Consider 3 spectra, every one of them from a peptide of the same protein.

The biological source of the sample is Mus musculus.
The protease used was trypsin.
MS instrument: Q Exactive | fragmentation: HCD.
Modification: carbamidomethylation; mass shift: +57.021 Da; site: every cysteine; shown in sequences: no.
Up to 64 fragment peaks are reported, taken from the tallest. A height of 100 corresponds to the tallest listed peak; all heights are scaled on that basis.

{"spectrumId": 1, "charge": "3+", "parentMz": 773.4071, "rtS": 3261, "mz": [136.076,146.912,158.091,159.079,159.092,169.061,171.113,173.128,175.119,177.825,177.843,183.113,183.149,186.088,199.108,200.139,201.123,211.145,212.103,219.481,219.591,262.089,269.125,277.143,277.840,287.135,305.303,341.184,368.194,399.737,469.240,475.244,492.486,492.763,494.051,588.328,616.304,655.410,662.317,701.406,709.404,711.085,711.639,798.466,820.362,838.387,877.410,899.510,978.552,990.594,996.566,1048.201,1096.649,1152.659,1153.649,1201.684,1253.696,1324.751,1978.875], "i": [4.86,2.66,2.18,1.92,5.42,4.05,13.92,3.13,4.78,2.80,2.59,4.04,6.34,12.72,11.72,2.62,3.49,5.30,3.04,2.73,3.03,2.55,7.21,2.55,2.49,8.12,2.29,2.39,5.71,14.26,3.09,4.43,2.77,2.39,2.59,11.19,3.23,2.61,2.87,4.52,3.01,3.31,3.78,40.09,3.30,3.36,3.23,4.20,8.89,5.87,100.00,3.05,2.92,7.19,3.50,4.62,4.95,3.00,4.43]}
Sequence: GQTVTFTCVATGVPTPIINWR
Conf.: firm, 99%
Other candidates: none close
Identified fragments: [(158.091, "a2"), (159.079, "int(TG)"), (159.092, "immonium W"), (169.061, "b2-NH3"), (171.113, "int(VA)"), (173.128, "int(TV-CO)"), (175.119, "y1"), (183.113, "int(TV-H2O)"), (183.149, "int(PI-CO)"), (186.088, "b2"), (199.108, "int(PT)"), (201.123, "int(TV)"), (211.145, "int(PI)"), (262.089, "int(TC)"), (269.125, "b3-H2O"), (287.135, "b3"), (368.194, "b4-H2O"), (399.737, "y6^2+"), (469.240, "b5-H2O"), (475.244, "y3"), (588.328, "y4"), (616.304, "b6-H2O"), (701.406, "y5"), (798.466, "y6"), (899.510, "y7"), (978.552, "y8-H2O"), (996.566, "y8"), (1152.659, "y10"), (1253.696, "y11"), (1324.751, "y12")]

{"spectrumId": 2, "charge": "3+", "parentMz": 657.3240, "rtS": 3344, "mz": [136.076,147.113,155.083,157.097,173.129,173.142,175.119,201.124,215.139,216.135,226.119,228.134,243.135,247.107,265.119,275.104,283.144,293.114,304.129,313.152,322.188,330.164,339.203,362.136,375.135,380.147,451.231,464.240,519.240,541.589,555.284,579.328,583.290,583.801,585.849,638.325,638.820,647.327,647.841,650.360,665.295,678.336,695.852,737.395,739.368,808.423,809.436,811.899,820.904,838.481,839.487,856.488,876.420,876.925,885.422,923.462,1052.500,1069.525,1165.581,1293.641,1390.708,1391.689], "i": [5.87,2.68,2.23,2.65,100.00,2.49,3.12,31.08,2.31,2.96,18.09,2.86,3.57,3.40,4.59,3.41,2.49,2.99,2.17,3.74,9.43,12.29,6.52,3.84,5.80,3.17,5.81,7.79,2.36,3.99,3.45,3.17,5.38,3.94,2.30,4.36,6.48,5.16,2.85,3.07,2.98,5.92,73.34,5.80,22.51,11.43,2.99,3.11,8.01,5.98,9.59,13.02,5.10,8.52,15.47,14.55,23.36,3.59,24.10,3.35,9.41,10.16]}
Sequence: SIEYSPQLEDASAKEFR
Conf.: firm, 99%
Other candidates: none close
Identified fragments: [(136.076, "immonium Y"), (173.129, "a2"), (175.119, "y1"), (201.124, "b2"), (215.139, "int(IE-CO)"), (226.119, "y3^2+"), (243.135, "int(IE)"), (265.119, "int(EY-CO)"), (275.104, "int(EY-H2O)"), (293.114, "int(EY)"), (313.152, "int(SPQ)"), (322.188, "y2"), (330.164, "b3"), (339.203, "int(PQL)"), (362.136, "int(EYS-H2O)"), (380.147, "int(EYS)"), (451.231, "y3"), (579.328, "y4"), (583.290, "y10^2+"), (638.325, "y11-H2O^2+"), (638.820, "y11-NH3^2+"), (647.327, "y11^2+"), (650.360, "y5"), (695.852, "y12^2+"), (737.395, "y6"), (739.368, "y13^2+"), (808.423, "y7"), (811.899, "y14-H2O^2+"), (820.904, "y14^2+"), (876.420, "y15-H2O^2+"), (876.925, "y15-H2O^2+ iso1"), (885.422, "y15^2+"), (923.462, "y8"), (1052.500, "y9"), (1165.581, "y10"), (1293.641, "y11"), (1390.708, "y12")]

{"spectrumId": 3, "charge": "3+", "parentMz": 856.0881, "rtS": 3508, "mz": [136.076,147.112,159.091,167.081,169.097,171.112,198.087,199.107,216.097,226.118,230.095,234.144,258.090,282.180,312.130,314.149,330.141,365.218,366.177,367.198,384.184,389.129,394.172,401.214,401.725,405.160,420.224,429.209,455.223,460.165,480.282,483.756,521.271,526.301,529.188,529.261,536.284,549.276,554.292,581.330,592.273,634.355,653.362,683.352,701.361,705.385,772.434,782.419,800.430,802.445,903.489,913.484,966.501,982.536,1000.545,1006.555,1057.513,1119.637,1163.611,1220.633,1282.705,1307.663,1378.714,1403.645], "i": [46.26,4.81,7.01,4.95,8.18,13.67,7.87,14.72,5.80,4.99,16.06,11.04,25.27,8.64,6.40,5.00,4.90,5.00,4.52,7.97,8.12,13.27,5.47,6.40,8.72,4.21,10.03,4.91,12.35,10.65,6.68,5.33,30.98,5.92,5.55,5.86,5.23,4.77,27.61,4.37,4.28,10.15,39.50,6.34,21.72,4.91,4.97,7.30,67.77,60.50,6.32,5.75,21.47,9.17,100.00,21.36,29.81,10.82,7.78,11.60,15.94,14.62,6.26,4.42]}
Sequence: VPAGSAAVFPCMASGYPTPAITWSK
Conf.: firm, 98%
Other candidates: none close
Identified fragments: [(136.076, "immonium Y"), (147.112, "y1"), (159.091, "immonium W"), (169.097, "int(PA)"), (171.112, "int(AV)"), (198.087, "int(AGS-H2O)"), (199.107, "int(PT)"), (216.097, "int(AGS)"), (226.118, "int(PAG)"), (230.095, "int(PC-CO)"), (234.144, "y2"), (258.090, "int(PC)"), (282.180, "int(PAI)"), (367.198, "int(PTPA)"), (384.184, "int(PAGSA)"), (389.129, "int(PCM)"), (401.725, "y7^2+"), (405.160, "int(FPC)"), (420.224, "y3"), (455.223, "int(PAGSAA)"), (460.165, "int(PCMA)"), (480.282, "int(PTPAI)"), (521.271, "y4"), (526.301, "a7"), (536.284, "b7-H2O"), (554.292, "b7"), (581.330, "int(PTPAIT)"), (634.355, "y5"), (653.362, "b8"), (705.385, "y6"), (772.434, "a9"), (782.419, "b9-H2O"), (800.430, "b9"), (802.445, "y7"), (903.489, "y8"), (982.536, "y9-H2O"), (1000.545, "y9"), (1057.513, "b11"), (1163.611, "y10"), (1220.633, "y11"), (1307.663, "y12"), (1403.645, "b15")]

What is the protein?
Basement membrane-specific heparan sulfate proteoglycan core protein (Hspg2, Q05793).